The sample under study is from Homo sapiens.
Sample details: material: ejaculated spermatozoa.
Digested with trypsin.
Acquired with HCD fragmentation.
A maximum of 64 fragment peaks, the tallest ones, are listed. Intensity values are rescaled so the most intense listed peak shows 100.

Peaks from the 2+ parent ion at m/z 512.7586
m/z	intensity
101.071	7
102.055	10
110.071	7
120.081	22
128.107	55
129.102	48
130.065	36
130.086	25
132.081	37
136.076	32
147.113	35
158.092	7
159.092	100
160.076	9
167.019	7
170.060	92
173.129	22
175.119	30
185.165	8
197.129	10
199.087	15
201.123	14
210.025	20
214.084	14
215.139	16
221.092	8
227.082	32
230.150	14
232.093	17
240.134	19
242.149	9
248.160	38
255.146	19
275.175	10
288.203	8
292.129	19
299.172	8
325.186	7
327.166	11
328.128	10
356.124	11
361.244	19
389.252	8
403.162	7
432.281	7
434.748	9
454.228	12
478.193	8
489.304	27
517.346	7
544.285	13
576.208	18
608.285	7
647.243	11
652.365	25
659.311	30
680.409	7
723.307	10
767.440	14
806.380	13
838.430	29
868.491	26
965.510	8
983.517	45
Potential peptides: {"WGEYGALTK": 0.99}
PTMs: none
Molecular formula: C48H69N11O14
Theoretical neutral mass: 1023.5025 Da
Precursor mass error: +0.1 ppm
Intensity explained: 34%
From protein: Androglobin (ADGB, Q8N7X0)
Residues: 694-702
Organism: Homo sapiens
Order not shown by the fragments: G2-E3
Assigned peaks:
mz,ion
159.09,imm W
129.10,y1-H2O
248.16,y2
147.11,y1
136.08,imm Y
838.43,y8
489.30,y5
652.37,y6
130.09,y1-NH3
361.24,y3
292.13,int YGA
230.15,y2-H2O
102.06,imm E
242.15,int GAL
432.28,y4